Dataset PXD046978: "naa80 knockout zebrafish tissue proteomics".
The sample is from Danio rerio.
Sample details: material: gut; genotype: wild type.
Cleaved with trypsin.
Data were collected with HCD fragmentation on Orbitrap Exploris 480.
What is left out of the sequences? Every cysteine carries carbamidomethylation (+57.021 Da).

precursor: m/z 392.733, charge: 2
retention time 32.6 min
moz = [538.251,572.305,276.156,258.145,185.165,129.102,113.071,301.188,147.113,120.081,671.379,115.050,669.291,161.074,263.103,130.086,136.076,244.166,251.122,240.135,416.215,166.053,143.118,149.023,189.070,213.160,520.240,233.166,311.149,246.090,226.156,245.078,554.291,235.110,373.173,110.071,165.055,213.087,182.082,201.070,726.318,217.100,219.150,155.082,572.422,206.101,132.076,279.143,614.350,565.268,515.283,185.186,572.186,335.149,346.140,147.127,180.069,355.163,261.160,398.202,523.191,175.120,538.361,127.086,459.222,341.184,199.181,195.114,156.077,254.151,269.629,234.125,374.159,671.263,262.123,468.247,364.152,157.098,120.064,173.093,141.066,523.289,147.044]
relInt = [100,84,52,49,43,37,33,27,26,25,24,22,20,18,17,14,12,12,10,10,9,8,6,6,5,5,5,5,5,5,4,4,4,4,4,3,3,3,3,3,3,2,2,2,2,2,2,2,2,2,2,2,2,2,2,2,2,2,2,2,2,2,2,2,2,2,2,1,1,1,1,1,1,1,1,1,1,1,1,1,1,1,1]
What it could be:
1. LVGVDGPK 0.99
Molecular formula: C35H61N9O11
Calculated mass: 783.4491 Da
Intensity explained: 43%
Bonds covered: 7 of 7
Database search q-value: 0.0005
Protein match: Filamin-A isoform X1 (flna, A0A8M3AYA1)
Species: Danio rerio
Peptide ends: one end was not made by the enzyme
Order not fixed by the main ion series: none
Assigned peaks: y_6+ = 572.305 | y_5++ = 258.145 | a_2+ = 185.165 | y_1-H2O+ = 129.102 | y_3+ = 301.188 | y_1+ = 147.113 | y_7+ = 671.379 | y_1-NH3+ = 130.086 | y_2+ = 244.166 | y_4+ = 416.215 | b_2+ = 213.160 | y_2-H2O+ = 226.156 | y_6-H2O+ = 554.291 | y_5+ = 515.283 | y_4-H2O+ = 398.202 | b_6-H2O+ = 523.289